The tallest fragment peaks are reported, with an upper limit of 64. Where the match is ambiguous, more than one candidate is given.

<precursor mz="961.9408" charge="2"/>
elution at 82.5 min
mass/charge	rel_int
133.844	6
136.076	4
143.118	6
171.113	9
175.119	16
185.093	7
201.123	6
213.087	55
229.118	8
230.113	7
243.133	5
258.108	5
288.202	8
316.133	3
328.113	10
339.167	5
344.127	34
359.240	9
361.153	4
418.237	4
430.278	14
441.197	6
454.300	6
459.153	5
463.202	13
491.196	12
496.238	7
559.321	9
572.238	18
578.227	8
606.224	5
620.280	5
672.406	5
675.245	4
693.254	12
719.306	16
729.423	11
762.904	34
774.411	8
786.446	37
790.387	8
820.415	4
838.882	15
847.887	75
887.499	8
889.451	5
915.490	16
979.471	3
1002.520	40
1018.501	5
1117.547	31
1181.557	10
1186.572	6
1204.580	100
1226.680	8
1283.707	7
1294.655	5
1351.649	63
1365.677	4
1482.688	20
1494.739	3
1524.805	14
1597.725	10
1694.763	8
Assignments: 1204.580 -> y12 | 847.887 -> y16^2+ | 1351.649 -> y13 | 213.087 -> int DP | 1002.520 -> y10 | 786.446 -> y8 | 344.127 -> int PDM | 1117.547 -> y11 | 1482.688 -> y14 | 572.238 -> b5 | 915.490 -> y9 | 175.119 -> y1 | 719.306 -> b6 | 838.882 -> y16-18^2+ | 430.278 -> y4 | 693.254 -> int PDMFSD | 491.196 -> int PDMF | 729.423 -> y7 | 1597.725 -> y15 | 328.113 -> int DPD | 559.321 -> y5 | 359.240 -> y3 | 171.113 -> int GL | 229.118 -> b2 | 288.202 -> y2 | 1694.763 -> y16 | 578.227 -> int PDMFS | 185.093 -> int DP-28 | 201.123 -> a2 | 1186.572 -> y12-18 | 143.118 -> int GL-28 | 441.197 -> b4 | 459.153 -> int DPDM | 672.406 -> y6 | 243.133 -> int LE
Call: LDPDMFSDSEGGLEAALR (firm, 99%)
Mods: none
Elemental formula: C81H127N21O31S
Precursor mass error: -3.0 ppm
Cleavages seen: 16 of 17
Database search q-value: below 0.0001
From protein: Pyruvate, phosphate dikinase (Pden_0541, A1AZF9)

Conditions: Taxonomy: Paracoccus denitrificans SD1. Sample conditions: material: cells. Digestion protease: trypsin. The measurements used Orbitrap Exploris 480 as the mass spectrometer and HCD for fragmentation.